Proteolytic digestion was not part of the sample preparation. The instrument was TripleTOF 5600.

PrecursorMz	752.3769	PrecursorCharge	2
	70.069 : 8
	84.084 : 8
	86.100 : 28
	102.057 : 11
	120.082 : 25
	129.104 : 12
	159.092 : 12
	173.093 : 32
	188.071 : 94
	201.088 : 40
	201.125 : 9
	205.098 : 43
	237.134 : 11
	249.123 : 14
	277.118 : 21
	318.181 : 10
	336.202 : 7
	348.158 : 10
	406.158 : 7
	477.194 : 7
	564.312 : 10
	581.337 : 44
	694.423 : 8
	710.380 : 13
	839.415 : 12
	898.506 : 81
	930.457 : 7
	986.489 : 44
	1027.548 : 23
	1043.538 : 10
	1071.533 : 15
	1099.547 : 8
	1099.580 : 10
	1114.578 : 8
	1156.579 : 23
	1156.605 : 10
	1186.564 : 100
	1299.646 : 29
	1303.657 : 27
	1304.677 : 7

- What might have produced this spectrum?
  AEFEEPRVIDLW
Match confidence: 0.99

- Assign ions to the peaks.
  b10 1186.564, y7 898.506, internal-PRVID 581.337, y1 205.098, b2 201.088, a2 173.093, b11 1299.646, y10 1303.657, immonium F 120.082, y8 1027.548, internal-EF 277.118, b9 1071.533, internal-EF-CO 249.123, immonium W 159.092, y9 1156.605, b3 348.158, y2 318.181, a9 1043.538, internal-PRVIDL 694.423, internal-EFE 406.158, b4 477.194

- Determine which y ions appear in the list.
  y1, y2, y7, y8, y9 and y10.

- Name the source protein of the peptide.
  Alpha-2-macroglobulin receptor-associated protein (LRPAP1, P30533), residues 250 to 261.

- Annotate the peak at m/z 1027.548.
  The signal at m/z 1027.548 corresponds to y8, namely the last 8 residues (EPRVIDLW), charge 1+.

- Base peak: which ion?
  At m/z 1186.564 the ion is b10, which denotes the first 10 residues (AEFEEPRVID), charge 1+.